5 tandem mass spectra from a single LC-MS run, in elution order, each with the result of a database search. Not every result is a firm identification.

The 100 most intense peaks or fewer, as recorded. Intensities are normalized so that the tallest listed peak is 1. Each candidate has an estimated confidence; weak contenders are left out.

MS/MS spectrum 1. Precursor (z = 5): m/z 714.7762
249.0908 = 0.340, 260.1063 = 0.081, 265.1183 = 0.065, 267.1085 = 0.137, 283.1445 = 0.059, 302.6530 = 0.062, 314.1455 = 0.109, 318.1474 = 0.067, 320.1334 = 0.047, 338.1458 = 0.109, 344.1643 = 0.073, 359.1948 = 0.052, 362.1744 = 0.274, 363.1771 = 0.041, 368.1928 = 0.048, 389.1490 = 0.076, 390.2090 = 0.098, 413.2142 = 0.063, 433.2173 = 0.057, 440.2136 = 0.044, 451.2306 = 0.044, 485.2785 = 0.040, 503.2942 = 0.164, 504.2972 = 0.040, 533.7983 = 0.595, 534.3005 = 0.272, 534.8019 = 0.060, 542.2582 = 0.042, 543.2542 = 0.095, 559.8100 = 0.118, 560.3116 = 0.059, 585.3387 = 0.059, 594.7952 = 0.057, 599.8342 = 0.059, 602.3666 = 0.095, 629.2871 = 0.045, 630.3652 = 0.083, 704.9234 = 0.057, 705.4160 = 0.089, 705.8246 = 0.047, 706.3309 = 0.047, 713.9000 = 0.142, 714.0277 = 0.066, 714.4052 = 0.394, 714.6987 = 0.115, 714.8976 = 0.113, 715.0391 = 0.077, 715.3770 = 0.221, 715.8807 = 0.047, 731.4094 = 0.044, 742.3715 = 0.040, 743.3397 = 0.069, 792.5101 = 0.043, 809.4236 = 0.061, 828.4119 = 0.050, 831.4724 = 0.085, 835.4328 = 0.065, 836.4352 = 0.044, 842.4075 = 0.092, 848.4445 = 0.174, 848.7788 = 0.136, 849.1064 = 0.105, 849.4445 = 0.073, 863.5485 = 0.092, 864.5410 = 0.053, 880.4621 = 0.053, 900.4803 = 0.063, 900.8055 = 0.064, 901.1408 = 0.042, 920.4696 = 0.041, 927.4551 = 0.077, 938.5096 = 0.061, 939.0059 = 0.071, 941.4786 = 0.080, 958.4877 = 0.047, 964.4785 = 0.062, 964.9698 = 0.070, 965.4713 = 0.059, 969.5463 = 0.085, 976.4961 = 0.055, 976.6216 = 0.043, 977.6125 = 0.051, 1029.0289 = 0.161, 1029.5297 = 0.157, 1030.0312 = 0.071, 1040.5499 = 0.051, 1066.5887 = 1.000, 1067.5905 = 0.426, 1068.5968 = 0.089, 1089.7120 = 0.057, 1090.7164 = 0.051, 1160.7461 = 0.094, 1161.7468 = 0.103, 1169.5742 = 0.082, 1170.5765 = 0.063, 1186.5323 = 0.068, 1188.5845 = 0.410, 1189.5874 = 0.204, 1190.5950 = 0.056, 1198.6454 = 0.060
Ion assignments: 314.1455 -> b3, 359.1948 -> int(GSIT), 390.2090 -> y3, 413.2142 -> b4, 440.2136 -> int(PNEV), 485.2785 -> y4-18, 503.2942 -> y4, 504.2972 -> y4 isotope, 542.2582 -> b5, 585.3387 -> y5-17, 594.7952 -> y11^2+, 602.3666 -> y5, 629.2871 -> b6, 731.4094 -> y6, 742.3715 -> b7, 809.4236 -> y15^2+, 848.4445 -> y24^3+, 848.7788 -> y24^3+ isotope, 849.1064 -> y24^3+ 2nd isotope, 849.4445 -> y24^3+ 3rd isotope, 900.4803 -> y26^3+, 927.4551 -> b9, 958.4877 -> y9-18, 976.4961 -> y9, 1029.0289 -> y19^2+, 1029.5297 -> y19^2+ isotope, 1030.0312 -> y19^2+ 2nd isotope, 1188.5845 -> y11, 1189.5874 -> y11 isotope, 1190.5950 -> y11 2nd isotope
Candidate: ANQVESLQGVGSITKPNEVTVTKPDGSTEVINTR via the M+1 peak (99%)
Calculated monoisotopic mass: 3567.8380 Da; Organism: Echinococcus multilocularis; Stretches of unproven order: A1-Q3, G11-K15, P16-V19, T20-K23, P24-D25, G26-T28, N32-R34

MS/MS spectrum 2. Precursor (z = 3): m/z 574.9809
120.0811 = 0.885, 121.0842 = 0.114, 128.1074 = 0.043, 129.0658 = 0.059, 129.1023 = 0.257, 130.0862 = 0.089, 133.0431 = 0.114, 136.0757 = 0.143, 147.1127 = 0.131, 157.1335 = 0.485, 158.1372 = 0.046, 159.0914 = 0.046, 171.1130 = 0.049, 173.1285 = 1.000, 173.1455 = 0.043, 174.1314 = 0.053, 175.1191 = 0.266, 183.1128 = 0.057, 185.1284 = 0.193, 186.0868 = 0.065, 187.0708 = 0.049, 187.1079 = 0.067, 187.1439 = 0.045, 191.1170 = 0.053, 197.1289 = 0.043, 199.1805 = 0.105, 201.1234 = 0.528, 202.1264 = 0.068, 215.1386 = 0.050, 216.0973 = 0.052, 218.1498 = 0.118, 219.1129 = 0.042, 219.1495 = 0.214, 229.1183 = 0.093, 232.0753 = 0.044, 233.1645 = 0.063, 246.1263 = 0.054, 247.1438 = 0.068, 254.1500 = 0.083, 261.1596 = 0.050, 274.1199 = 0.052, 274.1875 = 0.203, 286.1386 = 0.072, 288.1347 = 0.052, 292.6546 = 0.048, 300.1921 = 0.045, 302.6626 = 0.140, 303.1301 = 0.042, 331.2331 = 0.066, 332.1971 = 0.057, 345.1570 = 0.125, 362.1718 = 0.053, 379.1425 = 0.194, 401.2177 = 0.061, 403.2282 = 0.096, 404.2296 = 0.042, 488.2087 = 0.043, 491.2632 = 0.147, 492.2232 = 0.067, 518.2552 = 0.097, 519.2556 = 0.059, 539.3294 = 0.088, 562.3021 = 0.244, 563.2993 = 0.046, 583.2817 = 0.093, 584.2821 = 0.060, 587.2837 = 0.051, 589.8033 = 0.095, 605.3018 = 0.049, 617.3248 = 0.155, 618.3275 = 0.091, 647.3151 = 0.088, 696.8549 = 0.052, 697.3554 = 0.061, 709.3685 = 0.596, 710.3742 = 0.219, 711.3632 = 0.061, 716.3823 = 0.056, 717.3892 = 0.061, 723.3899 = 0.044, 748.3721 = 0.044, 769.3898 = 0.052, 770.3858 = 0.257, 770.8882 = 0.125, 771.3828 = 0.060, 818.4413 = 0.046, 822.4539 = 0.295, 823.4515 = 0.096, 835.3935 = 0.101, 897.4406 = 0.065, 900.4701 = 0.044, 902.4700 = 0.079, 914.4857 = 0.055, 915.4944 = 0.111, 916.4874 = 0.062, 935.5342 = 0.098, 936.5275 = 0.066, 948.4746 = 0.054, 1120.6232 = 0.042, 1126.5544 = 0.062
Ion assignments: 120.0811 -> immonium F, 121.0842 -> immonium F isotope, 129.1023 -> y1-18, 130.0862 -> y1-17, 133.0431 -> immonium C(cam), 147.1127 -> y1, 157.1335 -> int(LA-28), 158.1372 -> int(LA-28) isotope, 173.1285 -> a2, 174.1314 -> a2 isotope, 183.1128 -> b2-18, 185.1284 -> int(LA), 186.0868 -> int(GQ), 187.1079 -> int(VS), 191.1170 -> int(FA-28), 201.1234 -> b2, 202.1264 -> b2 isotope, 216.0973 -> int(NT), 218.1498 -> y2, 219.1129 -> int(FA), 232.0753 -> int(AC[Carbamidomethyl]), 233.1645 -> int(IF-28), 246.1263 -> int(C[Carbamidomethyl]L-28), 261.1596 -> int(IF), 274.1199 -> int(C[Carbamidomethyl]L), 300.1921 -> b3, 303.1301 -> int(SNT), 331.2331 -> y3, 332.1971 -> int(IFA), 345.1570 -> int(AC[Carbamidomethyl]L), 379.1425 -> int(FAC[Carbamidomethyl]), 491.2632 -> y4, 562.3021 -> y5, 709.3685 -> y6, 710.3742 -> y6 isotope, 769.3898 -> b8-18, 822.4539 -> y7, 823.4515 -> y7 isotope, 900.4701 -> b9, 935.5342 -> y8, 1120.6232 -> y10
Candidate: TVVSNTGQLIFAC[Carbamidomethyl]LAK via the M+1 peak (99%)
Calculated monoisotopic mass: 1720.9182 Da; Organism: Echinococcus multilocularis; Stretches of unproven order: T1-V2, S4-T6, G7-Q8

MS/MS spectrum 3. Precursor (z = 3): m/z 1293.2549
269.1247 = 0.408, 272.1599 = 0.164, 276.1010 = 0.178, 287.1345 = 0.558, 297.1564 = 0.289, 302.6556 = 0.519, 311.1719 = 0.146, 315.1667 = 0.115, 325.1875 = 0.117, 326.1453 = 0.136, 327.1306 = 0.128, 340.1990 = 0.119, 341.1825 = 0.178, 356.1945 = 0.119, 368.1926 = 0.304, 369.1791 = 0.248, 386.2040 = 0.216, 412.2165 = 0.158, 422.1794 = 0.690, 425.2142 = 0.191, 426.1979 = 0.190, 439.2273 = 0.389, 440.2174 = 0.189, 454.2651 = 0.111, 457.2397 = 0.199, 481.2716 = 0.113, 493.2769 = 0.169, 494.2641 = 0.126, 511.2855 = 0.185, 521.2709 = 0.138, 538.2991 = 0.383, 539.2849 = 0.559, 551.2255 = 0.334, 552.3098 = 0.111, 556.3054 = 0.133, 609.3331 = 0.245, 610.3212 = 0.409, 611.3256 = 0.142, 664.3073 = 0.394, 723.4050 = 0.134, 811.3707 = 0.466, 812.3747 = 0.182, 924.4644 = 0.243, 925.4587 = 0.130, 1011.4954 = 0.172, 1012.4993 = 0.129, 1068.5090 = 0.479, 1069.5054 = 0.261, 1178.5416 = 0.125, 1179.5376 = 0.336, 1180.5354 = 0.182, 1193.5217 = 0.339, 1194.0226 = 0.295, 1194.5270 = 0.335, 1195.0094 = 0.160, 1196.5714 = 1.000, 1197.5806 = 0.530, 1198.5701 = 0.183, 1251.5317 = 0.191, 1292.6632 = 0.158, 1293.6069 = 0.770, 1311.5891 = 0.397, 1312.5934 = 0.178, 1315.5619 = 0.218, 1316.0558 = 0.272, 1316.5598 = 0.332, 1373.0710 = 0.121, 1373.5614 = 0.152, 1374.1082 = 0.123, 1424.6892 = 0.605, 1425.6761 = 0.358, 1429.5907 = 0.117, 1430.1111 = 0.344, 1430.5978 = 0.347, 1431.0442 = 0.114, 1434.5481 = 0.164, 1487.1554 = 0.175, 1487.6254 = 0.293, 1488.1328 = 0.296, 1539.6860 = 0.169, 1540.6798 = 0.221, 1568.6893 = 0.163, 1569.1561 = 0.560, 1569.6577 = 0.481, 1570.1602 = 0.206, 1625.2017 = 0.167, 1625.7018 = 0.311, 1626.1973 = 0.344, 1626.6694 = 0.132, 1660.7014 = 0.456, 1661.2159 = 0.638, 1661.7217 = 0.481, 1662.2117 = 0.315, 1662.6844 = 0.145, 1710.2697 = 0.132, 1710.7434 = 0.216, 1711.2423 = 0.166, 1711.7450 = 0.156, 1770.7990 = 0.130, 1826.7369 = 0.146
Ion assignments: 269.1247 -> int(ANT-18), 272.1599 -> int(TVA), 287.1345 -> int(ANT), 297.1564 -> int(NTV-18), 315.1667 -> int(NTV), 356.1945 -> b4, 386.2040 -> int(ANTV), 422.1794 -> y3, 439.2273 -> b5-18, 440.2174 -> b5-17, 457.2397 -> b5, 538.2991 -> b6-18, 539.2849 -> b6-17, 551.2255 -> y4, 556.3054 -> b6, 609.3331 -> b7-18, 610.3212 -> b7-17, 611.3256 -> b7-17 isotope, 664.3073 -> y5, 723.4050 -> b8-17, 811.3707 -> y6, 812.3747 -> y6 isotope, 924.4644 -> y7, 1011.4954 -> y8, 1012.4993 -> y8 isotope, 1068.5090 -> y9, 1069.5054 -> y9 isotope, 1178.5416 -> y10-18, 1179.5376 -> y10-17, 1180.5354 -> y10-17 isotope, 1193.5217 -> y20^2+, 1194.0226 -> y20^2+ isotope, 1194.5270 -> y20^2+ 2nd isotope, 1196.5714 -> y10, 1197.5806 -> y10 isotope, 1311.5891 -> y11, 1312.5934 -> y11 isotope, 1315.5619 -> y22^2+, 1316.0558 -> y22^2+ isotope, 1316.5598 -> y22^2+ 2nd isotope, 1373.0710 -> y23^2+, 1373.5614 -> y23^2+ isotope, 1424.6892 -> y12, 1487.1554 -> y25^2+, 1539.6860 -> y13, 1540.6798 -> y13 isotope, 1568.6893 -> y26^2+, 1625.2017 -> y27^2+, 1625.7018 -> y27^2+ isotope, 1626.1973 -> y27^2+ 2nd isotope, 1660.7014 -> y28^2+, 1661.2159 -> y28^2+ isotope, 1661.7217 -> y28^2+ 2nd isotope, 1662.2117 -> y28^2+ 3rd isotope, 1710.2697 -> y29^2+
Candidate: GIANTVALYDIDEDRC[Carbamidomethyl]NGEVMDLDQGSLFLESC[Carbamidomethyl]R via the M+2 peak (75%); else GIANTVALYDIDEDRC[Carbamidomethyl]N[Deamidated]GEVMDLDQGSLFLESC[Carbamidomethyl]R via the M+1 peak (25%)
Deamidation and a 13C precursor both add about 1 Da.

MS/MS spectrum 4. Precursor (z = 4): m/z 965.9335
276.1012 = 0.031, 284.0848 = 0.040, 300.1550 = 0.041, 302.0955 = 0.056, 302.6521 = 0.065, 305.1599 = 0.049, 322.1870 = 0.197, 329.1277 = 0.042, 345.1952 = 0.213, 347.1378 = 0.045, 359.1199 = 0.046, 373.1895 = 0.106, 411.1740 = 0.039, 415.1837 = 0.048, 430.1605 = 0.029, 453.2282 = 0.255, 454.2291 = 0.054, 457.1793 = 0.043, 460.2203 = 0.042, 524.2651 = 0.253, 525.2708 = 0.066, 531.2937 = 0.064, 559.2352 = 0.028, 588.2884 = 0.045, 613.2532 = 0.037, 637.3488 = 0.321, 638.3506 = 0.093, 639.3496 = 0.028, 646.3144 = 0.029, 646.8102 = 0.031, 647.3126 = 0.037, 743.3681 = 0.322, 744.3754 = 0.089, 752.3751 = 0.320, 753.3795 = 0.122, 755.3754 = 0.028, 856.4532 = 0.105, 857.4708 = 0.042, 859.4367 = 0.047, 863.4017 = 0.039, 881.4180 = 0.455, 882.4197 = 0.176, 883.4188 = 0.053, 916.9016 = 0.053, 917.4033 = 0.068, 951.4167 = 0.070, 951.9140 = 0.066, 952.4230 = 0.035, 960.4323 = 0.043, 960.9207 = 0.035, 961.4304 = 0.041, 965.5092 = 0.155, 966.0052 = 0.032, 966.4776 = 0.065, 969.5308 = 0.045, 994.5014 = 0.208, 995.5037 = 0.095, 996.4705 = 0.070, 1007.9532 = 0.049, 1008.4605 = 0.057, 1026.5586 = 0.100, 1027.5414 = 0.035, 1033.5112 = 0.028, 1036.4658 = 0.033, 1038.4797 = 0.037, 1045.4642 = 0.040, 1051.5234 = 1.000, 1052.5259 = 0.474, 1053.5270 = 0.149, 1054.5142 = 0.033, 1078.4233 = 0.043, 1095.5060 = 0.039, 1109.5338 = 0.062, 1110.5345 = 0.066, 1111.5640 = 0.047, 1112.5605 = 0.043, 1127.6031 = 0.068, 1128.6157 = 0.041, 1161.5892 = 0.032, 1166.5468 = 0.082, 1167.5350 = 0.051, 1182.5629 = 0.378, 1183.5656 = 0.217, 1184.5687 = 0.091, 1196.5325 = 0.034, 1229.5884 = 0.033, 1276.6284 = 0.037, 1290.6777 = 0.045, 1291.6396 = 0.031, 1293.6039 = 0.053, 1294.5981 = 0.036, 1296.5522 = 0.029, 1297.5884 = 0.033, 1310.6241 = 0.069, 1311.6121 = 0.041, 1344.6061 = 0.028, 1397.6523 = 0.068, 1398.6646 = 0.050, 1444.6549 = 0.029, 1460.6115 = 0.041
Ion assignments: 300.1550 -> int(IGE), 302.0955 -> int(GED), 305.1599 -> y2-17, 322.1870 -> y2, 329.1277 -> int(SQM-18), 345.1952 -> a4, 347.1378 -> int(SQM), 359.1199 -> int(GEDG), 373.1895 -> b4, 415.1837 -> int(IGED), 453.2282 -> y3, 454.2291 -> y3 isotope, 460.2203 -> b5, 524.2651 -> y4, 525.2708 -> y4 isotope, 637.3488 -> y5, 638.3506 -> y5 isotope, 639.3496 -> y5 2nd isotope, 646.8102 -> y11-18^2+, 647.3126 -> y11-18^2+ isotope, 752.3751 -> y6, 753.3795 -> y6 isotope, 863.4017 -> y7-18, 881.4180 -> y7, 882.4197 -> y7 isotope, 883.4188 -> y7 2nd isotope, 916.9016 -> b18^2+, 917.4033 -> b18^2+ isotope, 951.4167 -> b19-18^2+, 951.9140 -> b19-18^2+ isotope, 952.4230 -> b19-18^2+ 2nd isotope, 994.5014 -> y8, 995.5037 -> y8 isotope, 1007.9532 -> b20-18^2+, 1008.4605 -> b20-18^2+ isotope, 1033.5112 -> y9-18, 1036.4658 -> b21-18^2+, 1045.4642 -> b21^2+, 1051.5234 -> y9, 1052.5259 -> y9 isotope, 1053.5270 -> y9 2nd isotope, 1078.4233 -> b10, 1182.5629 -> y10, 1183.5656 -> y10 isotope, 1184.5687 -> y10 2nd isotope, 1293.6039 -> y11-17, 1294.5981 -> y11-17 isotope, 1310.6241 -> y11, 1397.6523 -> y12, 1398.6646 -> y12 isotope
Candidate: MGAISQTDC[Carbamidomethyl]NFAGSHVGVSIGEDGASQMGLEDLAMFR via the M+2 peak (98%)
Calculated monoisotopic mass: 3857.7117 Da; Stretches of unproven order: M1-I4, Q6-N10, F11-V18, S19-G21, E22-A25, F36-R37

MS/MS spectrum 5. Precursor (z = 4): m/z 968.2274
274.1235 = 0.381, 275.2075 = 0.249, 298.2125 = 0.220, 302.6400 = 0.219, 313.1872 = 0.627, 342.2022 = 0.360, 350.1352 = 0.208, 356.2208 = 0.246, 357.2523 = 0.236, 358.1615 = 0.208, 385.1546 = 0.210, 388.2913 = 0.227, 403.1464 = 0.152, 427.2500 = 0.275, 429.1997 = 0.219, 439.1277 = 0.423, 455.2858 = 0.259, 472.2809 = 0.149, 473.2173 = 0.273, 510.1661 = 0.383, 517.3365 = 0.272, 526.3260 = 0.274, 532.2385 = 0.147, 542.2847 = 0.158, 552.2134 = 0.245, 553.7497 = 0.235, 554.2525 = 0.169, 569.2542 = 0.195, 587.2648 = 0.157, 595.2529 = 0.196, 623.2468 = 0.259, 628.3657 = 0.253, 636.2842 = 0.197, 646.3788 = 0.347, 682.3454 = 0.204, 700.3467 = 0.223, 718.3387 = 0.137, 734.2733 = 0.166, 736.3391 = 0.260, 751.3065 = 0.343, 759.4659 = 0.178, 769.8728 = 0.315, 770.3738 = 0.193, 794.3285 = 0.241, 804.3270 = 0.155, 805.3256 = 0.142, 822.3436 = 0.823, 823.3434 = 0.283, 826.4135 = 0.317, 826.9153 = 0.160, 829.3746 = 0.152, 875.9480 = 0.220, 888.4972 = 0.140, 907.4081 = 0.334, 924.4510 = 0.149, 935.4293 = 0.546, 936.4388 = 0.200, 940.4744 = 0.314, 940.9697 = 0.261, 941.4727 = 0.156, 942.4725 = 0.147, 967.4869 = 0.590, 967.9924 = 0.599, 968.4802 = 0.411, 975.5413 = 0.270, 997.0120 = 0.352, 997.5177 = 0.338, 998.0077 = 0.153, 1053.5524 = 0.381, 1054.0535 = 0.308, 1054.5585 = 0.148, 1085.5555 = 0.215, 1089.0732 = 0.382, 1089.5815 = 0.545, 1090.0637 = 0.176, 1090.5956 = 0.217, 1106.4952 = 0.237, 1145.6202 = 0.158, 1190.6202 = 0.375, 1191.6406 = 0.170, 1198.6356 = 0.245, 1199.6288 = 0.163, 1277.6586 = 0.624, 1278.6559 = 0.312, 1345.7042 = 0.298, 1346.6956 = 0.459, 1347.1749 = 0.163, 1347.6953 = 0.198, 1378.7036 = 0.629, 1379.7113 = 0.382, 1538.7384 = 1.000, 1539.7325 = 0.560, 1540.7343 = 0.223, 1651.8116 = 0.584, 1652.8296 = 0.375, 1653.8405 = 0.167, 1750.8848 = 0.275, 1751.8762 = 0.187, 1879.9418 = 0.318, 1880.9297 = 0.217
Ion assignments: 274.1235 -> int(LC[Carbamidomethyl]), 275.2075 -> y2, 298.2125 -> int(LAL), 313.1872 -> b3, 342.2022 -> int(IEV), 350.1352 -> int(YDA), 356.2208 -> int(LIE), 358.1615 -> int(DEL), 388.2913 -> y3, 403.1464 -> int(GTDE), 429.1997 -> int(DELA), 439.1277 -> int(C[Carbamidomethyl]YD), 455.2858 -> int(LIEV), 473.2173 -> b4, 510.1661 -> int(C[Carbamidomethyl]YDA), 517.3365 -> y4, 552.2134 -> int(LC[Carbamidomethyl]YD), 628.3657 -> y5-18, 636.2842 -> b5, 646.3788 -> y5, 734.2733 -> b6-17, 751.3065 -> b6, 759.4659 -> y6, 769.8728 -> y13^2+, 770.3738 -> y13^2+ isotope, 804.3270 -> b7-18, 805.3256 -> b7-18 isotope, 822.3436 -> b7, 823.3434 -> b7 isotope, 826.4135 -> y14^2+, 826.9153 -> y14^2+ isotope, 875.9480 -> y15^2+, 888.4972 -> y7, 935.4293 -> b8, 936.4388 -> b8 isotope, 940.4744 -> y16^2+, 940.9697 -> y16^2+ isotope, 941.4727 -> y16^2+ 2nd isotope, 975.5413 -> y8, 997.0120 -> y17^2+, 997.5177 -> y17^2+ isotope, 1053.5524 -> y18^2+, 1054.0535 -> y18^2+ isotope, 1054.5585 -> y18^2+ 2nd isotope, 1089.0732 -> y19^2+, 1089.5815 -> y19^2+ isotope, 1106.4952 -> b10, 1145.6202 -> y20^2+, 1190.6202 -> y10, 1277.6586 -> y11, 1278.6559 -> y11 isotope, 1346.6956 -> y24^2+, 1378.7036 -> y12, 1379.7113 -> y12 isotope, 1538.7384 -> y13, 1539.7325 -> y13 isotope, 1540.7343 -> y13 2nd isotope, 1651.8116 -> y14, 1750.8848 -> y15, 1751.8762 -> y15 isotope, 1879.9418 -> y16, 1880.9297 -> y16 isotope
Candidate: AQLC[Carbamidomethyl]YDAINGAGTDELALIEVIC[Carbamidomethyl]TSTNSEIEELKK via the M+1 peak (99%)
Calculated monoisotopic mass: 3867.8758 Da; Organism: Echinococcus multilocularis; Stretches of unproven order: A1-L3, N9-G10, G12-E15, T26-N27

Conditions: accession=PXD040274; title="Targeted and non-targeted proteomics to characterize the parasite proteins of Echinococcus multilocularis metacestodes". The analysed material came from Echinococcus multilocularis. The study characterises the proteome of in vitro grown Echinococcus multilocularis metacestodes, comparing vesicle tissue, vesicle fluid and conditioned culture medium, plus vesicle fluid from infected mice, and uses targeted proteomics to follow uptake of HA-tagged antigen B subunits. Enzyme: trypsin. Fragmentation used: HCD.